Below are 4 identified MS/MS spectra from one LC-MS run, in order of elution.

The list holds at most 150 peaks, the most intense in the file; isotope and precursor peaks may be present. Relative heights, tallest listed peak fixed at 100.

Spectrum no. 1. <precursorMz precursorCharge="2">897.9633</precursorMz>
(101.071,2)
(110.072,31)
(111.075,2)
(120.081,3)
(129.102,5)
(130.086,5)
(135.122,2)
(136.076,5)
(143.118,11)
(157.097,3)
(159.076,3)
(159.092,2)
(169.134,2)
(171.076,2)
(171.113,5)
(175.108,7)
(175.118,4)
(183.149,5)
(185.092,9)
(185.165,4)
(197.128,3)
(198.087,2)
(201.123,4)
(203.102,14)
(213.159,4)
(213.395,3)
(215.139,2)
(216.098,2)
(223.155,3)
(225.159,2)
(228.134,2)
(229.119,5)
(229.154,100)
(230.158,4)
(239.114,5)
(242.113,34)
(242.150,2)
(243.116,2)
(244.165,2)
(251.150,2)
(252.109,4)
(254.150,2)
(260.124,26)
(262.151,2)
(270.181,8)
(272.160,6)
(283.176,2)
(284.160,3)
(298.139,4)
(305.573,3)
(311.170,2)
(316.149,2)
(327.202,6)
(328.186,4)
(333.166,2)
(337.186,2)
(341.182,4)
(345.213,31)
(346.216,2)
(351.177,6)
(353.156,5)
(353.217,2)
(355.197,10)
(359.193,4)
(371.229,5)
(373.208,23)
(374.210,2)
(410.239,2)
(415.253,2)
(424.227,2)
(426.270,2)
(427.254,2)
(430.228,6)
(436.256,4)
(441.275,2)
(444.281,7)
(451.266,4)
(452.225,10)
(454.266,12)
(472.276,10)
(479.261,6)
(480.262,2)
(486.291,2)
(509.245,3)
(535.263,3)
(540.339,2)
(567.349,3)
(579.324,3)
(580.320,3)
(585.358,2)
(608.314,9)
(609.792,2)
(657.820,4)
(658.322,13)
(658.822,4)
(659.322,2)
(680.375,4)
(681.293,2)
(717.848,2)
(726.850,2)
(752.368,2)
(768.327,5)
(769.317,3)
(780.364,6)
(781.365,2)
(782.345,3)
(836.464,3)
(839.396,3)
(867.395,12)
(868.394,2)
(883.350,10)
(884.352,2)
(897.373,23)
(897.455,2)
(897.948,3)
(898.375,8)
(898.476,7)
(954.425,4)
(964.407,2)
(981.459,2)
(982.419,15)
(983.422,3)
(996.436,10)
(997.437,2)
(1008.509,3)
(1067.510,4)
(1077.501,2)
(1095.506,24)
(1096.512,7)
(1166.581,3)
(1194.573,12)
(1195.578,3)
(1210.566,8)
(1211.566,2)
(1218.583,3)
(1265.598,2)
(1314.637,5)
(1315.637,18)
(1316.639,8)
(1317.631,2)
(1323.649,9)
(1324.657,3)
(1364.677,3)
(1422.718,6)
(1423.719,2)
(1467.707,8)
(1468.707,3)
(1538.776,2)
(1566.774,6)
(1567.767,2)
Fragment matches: 229.15 y2 +PI; 579.32 y5 +HNV; 680.38 y6 +T; 836.46 y8 +GV; 1008.51 y10 +GD; 1210.57 y12 +DS; 1323.65 y13 +L; 1422.72 y14 +V; 203.10 b2 +TT; 260.12 b3 +G; 373.21 b4 +I; 472.28 b5 +V; 585.36 b6 +L; 1467.71 b15; 1566.77 b16 +V; 185.09 b2-H2O; 242.11 b3-H2O; 355.20 b4-H2O; 454.27 b5-H2O; 567.35 b6-H2O; 175.11 a2; 345.21 a4; 444.28 a5; 1538.78 a16; 129.10 GV-CO internal; 143.12 GI-CO internal; 157.10 GV internal; 159.08 TG internal; 169.13 VP-CO internal; 171.11 GI internal; 185.17 IV-CO internal; 197.13 VP internal; 201.12 VT internal; 213.16 IV internal; 229.12 LD internal; 239.11 TH internal; 252.11 HN internal; 254.15 TGI-H2O internal; 270.18 GIV internal; 272.16 TGI internal; 298.14 LDS-H2O internal; 311.17 NVP internal; 316.15 LDS internal; 328.19 VLD internal; 351.18 HNV internal; 353.16 THN internal; 371.23 TGIV internal; 452.23 VTHN internal; 110.07 Imm-H; 111.08 Imm-H+i; 230.16 y2+i; 243.12 b3-H2O+i; 346.22 a4+i; 374.21 b4+i; 1211.57 y12+i; 1324.66 y13+i; 1423.72 y14+i; 1468.71 b15+i; 1567.77 b16+i
Peptide matches:
  TTGIVLDSGDGVTHNVPI (confidence 99%)
Modifications: none; Molecular formula: C77H127N21O28; Matched intensity: 56%; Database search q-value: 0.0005; Peptide ends: one end was not made by the enzyme

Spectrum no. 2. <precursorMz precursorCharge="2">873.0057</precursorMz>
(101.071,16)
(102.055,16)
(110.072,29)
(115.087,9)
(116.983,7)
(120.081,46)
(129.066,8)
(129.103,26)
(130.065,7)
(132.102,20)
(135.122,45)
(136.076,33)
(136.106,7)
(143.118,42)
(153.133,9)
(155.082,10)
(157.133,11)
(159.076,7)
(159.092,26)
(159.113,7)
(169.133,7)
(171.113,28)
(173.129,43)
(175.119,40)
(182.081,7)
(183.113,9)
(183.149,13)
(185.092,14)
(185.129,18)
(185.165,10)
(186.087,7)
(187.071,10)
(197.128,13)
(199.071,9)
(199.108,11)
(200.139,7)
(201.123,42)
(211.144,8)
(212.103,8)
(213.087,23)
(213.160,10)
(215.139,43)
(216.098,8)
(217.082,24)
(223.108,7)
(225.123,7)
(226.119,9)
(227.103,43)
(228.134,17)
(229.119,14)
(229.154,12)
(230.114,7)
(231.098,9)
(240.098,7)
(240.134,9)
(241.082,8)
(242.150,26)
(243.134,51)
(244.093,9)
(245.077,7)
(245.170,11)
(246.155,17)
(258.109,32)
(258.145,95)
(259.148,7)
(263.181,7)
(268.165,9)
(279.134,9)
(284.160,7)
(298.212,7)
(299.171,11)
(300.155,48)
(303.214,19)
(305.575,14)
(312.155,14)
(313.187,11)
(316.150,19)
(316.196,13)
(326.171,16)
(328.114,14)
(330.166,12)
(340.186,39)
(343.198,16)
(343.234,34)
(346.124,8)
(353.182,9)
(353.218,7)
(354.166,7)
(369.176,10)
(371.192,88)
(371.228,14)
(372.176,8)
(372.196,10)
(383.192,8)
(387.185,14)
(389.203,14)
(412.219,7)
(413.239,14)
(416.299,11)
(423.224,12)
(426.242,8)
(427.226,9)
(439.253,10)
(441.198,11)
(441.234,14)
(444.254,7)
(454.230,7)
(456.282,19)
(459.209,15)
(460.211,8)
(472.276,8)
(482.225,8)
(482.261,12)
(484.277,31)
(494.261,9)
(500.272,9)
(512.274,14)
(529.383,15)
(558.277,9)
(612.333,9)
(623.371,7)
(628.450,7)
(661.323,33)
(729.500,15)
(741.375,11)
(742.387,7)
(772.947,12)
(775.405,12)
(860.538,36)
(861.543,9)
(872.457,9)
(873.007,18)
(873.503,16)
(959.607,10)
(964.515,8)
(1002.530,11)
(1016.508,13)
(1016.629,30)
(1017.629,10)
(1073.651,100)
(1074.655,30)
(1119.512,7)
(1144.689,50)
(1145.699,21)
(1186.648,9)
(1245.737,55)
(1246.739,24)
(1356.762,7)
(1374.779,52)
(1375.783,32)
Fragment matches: 175.12 y1 +R; 303.21 y2 +K; 416.30 y3 +I; 529.38 y4 +L; 628.45 y5 +V; 729.50 y6 +T; 860.54 y7 +M; 959.61 y8 +V; 1016.63 y9 +G; 1073.65 y10 +G; 1144.69 y11 +A; 1245.74 y12 +T; 623.37 y12^2; 1374.78 y13 +E; 772.95 y15^2 +GI; 201.12 b2 +SL; 258.15 b3 +G; 371.23 b4 +I; 500.27 b5 +E; 1016.51 b11; 1356.76 y13-H2O; 183.11 b2-H2O; 240.13 b3-H2O; 353.22 b4-H2O; 482.26 b5-H2O; 173.13 a2; 343.23 a4; 472.28 a5; 873.01 precursor^2; 186.09 AGG internal; 212.10 TAG-H2O internal; 230.11 TAG internal; 300.16 GIE internal; 413.24 LGIE internal; 102.06 Imm-E; 259.15 b3+i; 861.54 y7+i; 873.50 precursor^2+i; 1017.63 y9+i; 1074.66 y10+i; 1145.70 y11+i; 1246.74 y12+i; 1375.78 y13+i
Peptide matches:
  SLGIETAGGVMTVLIKR (confidence 85%)
  SLGLETAGGVMTVLIKR (confidence 10%)
I/L variants: identical fragment masses.
Modifications: none; Molecular formula: C76H137N21O23S; Matched intensity: 39%

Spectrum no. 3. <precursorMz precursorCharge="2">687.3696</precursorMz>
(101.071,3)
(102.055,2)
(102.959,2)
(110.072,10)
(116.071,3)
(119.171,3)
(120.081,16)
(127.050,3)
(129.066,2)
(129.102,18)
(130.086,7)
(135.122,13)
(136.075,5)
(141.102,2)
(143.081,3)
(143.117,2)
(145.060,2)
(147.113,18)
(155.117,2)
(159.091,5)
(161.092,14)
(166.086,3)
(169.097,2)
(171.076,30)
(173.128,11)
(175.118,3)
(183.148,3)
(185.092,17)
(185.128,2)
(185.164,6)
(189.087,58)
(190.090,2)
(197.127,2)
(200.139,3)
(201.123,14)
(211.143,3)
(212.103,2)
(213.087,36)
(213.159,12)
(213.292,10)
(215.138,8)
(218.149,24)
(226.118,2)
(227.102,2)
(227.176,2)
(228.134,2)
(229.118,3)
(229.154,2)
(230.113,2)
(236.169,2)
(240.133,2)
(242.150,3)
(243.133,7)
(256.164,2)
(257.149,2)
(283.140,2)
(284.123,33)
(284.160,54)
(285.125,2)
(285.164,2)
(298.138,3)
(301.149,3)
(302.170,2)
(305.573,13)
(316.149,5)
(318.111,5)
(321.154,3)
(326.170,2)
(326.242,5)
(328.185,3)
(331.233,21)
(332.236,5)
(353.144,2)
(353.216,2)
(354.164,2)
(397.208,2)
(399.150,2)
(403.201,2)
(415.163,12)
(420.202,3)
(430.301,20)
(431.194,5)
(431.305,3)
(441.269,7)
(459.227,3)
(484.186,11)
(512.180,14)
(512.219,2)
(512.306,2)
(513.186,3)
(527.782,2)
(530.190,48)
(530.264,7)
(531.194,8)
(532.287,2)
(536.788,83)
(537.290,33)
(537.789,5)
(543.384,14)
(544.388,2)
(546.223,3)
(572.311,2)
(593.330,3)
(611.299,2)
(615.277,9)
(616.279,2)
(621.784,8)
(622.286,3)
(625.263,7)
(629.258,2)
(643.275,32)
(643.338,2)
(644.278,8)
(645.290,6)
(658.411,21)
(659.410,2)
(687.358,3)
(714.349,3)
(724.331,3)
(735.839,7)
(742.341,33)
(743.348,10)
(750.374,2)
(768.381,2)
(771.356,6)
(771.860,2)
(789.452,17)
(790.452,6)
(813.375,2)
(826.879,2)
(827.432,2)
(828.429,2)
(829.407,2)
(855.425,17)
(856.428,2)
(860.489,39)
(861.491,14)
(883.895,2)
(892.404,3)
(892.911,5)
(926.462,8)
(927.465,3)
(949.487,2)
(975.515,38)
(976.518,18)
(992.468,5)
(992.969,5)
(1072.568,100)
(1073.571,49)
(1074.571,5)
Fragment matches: 147.11 y1 +K; 218.15 y2 +A; 331.23 y3 +L; 430.30 y4 +V; 543.38 y5 +I; 658.41 y6 +D; 789.45 y7 +M; 860.49 y8 +A; 975.52 y9 +D; 1072.57 y10 +P; 536.79 y10^2; 593.33 y11^2 +I; 189.09 b2 +TS; 302.17 b3 +I; 129.10 y1-H2O; 130.09 y1-NH3; 200.14 y2-H2O; 201.12 y2-NH3; 527.78 y10-H2O^2; 171.08 b2-H2O; 284.16 b3-H2O; 161.09 a2; 183.15 IP-CO internal; 185.09 PD-CO internal; 185.13 LA internal; 185.16 IV-CO internal; 211.14 IP internal; 213.09 PD internal; 213.16 IV internal; 229.12 DI internal; 284.12 PDA internal; 318.11 DAM internal; 326.17 IPD internal; 326.24 IVL internal; 328.19 DIV internal; 397.21 IPDA internal; 415.16 PDAM internal; 431.19 AMDI internal; 441.27 DIVL internal; 459.23 MDIV internal; 530.19 PDAMD internal; 643.28 PDAMDI internal; 190.09 b2+i; 285.13 PDA internal+i; 285.16 b3-H2O+i; 332.24 y3+i; 431.31 y4+i; 531.19 PDAMD internal+i; 537.29 y10^2+i; 537.79 y10^2+2i; 544.39 y5+i; 644.28 PDAMDI internal+i; 659.41 y6+i; 790.45 y7+i; 861.49 y8+i; 976.52 y9+i; 1073.57 y10+i; 1074.57 y10+2i
Peptide matches:
  TSIPDAMDIVLAK (confidence 99%)
Modifications: none; Molecular formula: C60H104N14O20S; Matched intensity: 71%; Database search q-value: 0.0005; Peptide ends: one end was not made by the enzyme

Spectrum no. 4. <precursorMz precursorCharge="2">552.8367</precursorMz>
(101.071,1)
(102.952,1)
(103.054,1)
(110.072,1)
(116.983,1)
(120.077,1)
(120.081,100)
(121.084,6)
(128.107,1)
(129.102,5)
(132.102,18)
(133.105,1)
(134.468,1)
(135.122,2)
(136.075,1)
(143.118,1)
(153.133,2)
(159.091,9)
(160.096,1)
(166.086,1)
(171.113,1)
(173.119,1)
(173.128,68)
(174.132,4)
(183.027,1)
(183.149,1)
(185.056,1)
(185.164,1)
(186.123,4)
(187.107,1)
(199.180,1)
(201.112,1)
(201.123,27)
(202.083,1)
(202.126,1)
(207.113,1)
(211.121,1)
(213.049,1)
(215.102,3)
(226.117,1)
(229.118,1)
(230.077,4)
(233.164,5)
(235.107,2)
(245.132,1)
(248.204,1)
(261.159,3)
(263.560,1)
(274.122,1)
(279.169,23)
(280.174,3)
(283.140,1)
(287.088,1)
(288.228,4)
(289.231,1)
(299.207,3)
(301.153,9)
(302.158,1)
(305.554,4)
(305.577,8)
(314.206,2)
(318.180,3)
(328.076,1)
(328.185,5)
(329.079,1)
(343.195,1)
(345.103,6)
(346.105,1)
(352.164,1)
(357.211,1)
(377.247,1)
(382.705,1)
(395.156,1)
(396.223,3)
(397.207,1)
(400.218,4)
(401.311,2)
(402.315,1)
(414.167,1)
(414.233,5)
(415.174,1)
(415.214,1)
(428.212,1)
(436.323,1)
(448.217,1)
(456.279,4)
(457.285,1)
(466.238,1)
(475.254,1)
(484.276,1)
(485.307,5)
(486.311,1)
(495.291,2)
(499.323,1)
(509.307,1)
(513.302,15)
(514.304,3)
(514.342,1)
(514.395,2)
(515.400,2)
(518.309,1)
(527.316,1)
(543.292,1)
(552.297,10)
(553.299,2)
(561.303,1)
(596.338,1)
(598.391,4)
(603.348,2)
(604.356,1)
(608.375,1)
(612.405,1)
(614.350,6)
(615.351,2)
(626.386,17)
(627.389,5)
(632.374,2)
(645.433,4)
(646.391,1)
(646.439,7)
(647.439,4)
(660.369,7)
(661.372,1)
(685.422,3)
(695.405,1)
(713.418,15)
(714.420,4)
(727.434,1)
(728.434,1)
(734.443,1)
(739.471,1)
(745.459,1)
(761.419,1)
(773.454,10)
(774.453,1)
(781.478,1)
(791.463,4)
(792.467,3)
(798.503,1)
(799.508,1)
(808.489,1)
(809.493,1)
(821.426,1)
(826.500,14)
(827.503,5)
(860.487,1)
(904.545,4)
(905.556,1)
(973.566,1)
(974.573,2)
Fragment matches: 132.10 y1 +L; 279.17 y2 +F; 734.44 y6; 791.46 y7 +G; 904.55 y8 +L; 201.12 b2 +SL; 314.21 b3 +L; 499.32 b5 +GK; 614.35 b6 +D; 713.42 b7 +V; 357.21 b7^2; 826.50 b8 +L; 973.57 b9 +F; 261.16 y2-H2O; 773.45 y7-H2O; 596.34 b6-H2O; 695.41 b7-H2O; 808.49 b8-H2O; 173.13 a2; 685.42 a7; 798.50 a8; 143.12 LG-CO internal; 171.11 LG internal; 186.12 GK internal; 187.11 DV-CO internal; 215.10 DV internal; 299.21 LGK internal; 328.19 DVL internal; 343.20 KDV internal; 400.22 GKDV internal; 414.23 LGKD internal; 456.28 KDVL internal; 475.25 DVLF internal; 120.08 Imm-F; 121.08 Imm-F+i; 133.11 y1+i; 174.13 a2+i; 202.13 b2+i; 280.17 y2+i; 457.29 KDVL internal+i; 615.35 b6+i; 714.42 b7+i; 774.45 y7-H2O+i; 792.47 y7+i; 799.51 a8+i; 809.49 b8-H2O+i; 827.50 b8+i; 905.56 y8+i
Peptide matches:
  SLLGKDVLFL (confidence 99%)
Modifications: none; Molecular formula: C53H89N11O14; Matched intensity: 62%; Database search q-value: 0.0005; Peptide ends: one end was not made by the enzyme

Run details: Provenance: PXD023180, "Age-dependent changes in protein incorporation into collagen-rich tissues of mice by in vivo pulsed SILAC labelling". The biological material was derived from Mus musculus. Sample details: treatment: pulsed SILAC heavy lysine diet. The protein sample was treated with trypsin for digestion. Precursor fragmentation: HCD.